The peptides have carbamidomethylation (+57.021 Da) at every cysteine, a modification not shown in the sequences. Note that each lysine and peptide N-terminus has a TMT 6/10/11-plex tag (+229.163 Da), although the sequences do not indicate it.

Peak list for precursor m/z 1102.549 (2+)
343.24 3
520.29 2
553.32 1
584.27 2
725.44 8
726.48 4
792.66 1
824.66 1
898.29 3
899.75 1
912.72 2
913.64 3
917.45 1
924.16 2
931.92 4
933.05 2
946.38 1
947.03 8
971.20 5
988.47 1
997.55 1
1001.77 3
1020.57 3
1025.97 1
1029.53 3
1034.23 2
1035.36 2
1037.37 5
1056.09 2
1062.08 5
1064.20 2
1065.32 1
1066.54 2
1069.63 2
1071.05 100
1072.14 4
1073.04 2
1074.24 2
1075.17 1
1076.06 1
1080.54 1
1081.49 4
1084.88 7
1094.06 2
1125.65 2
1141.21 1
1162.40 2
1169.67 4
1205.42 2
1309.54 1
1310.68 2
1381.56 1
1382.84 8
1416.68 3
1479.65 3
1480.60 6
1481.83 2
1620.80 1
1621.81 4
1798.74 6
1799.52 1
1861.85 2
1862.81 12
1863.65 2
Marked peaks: 584.27: y4; 1479.65: y12; 343.24: b1; 725.44: b5; 1416.68: b11-H2O; 726.48: b5 isotope
Matches:
1) LPIGDVATQYFADRDM(+15.99)F (good, 85%)
2) anything else (speculative, 15%)
PTMs: oxidation on M16 | Molecular formula: C97[13C]4H151N22[15N]O30S | Calculated monoisotopic mass: 2203.0822 Da | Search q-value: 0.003 | Protein: T-complex protein 1 subunit eta (CCT7, Q99832) | Position in protein: 293-309 | Protein's organism: Homo sapiens | Residues the ladder does not order: P2-D5, V6-D13, R14-F17

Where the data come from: The sample was prepared from Homo sapiens. Sample conditions: fraction: 17. Digestion: trypsin. The instrument was Orbitrap Fusion Lumos, and the fragmentation method was CID. MS2 resolution: low (0.5 m/z tolerance).